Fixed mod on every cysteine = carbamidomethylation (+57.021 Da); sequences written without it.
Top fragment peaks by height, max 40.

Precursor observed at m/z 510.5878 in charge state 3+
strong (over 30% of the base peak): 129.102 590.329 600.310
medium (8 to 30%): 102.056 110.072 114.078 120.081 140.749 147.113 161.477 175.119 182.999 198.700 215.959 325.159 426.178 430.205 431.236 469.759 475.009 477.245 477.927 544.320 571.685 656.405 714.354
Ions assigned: -
Leading candidate: unassigned
Observed mass: 1528.742 Da

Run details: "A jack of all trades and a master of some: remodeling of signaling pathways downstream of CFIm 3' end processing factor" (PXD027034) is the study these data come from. Taxon: Homo sapiens. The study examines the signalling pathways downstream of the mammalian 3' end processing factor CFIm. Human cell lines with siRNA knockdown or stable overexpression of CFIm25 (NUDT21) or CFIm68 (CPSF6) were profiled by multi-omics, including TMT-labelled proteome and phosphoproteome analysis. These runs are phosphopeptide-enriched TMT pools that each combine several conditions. Instrument | Q Exactive HF.